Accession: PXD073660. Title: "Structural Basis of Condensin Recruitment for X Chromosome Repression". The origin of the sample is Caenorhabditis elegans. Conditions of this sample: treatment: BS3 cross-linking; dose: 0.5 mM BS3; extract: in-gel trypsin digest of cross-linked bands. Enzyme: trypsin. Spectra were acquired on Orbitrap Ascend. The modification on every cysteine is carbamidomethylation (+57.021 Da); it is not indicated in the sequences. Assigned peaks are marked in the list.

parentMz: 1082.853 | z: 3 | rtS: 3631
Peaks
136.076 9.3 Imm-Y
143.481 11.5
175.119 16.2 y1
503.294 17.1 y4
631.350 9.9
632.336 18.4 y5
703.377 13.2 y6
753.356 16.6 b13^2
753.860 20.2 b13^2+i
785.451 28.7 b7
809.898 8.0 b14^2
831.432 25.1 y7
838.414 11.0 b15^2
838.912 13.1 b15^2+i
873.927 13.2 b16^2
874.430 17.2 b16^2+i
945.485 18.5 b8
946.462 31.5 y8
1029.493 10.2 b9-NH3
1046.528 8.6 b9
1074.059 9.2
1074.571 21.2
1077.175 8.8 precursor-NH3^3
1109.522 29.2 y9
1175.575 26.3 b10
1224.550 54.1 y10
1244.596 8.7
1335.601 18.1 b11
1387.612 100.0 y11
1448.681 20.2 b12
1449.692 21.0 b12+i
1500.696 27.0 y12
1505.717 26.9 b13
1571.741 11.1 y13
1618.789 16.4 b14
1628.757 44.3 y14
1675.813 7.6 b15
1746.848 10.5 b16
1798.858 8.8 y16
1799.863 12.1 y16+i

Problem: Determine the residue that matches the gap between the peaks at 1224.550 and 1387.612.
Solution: The step is 163.062; tyrosine (Y) has residue mass 163.063 and matches it.

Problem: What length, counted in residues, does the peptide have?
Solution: The peptide is 28 residues long.

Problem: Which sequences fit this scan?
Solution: DLSTRVLCTECIGIGAIYDYDQAENTLR
Match probability: 99%
Competing matches: none

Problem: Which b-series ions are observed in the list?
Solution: b7, b8, b9, b10, b11, b12, b13, b14, b15 and b16.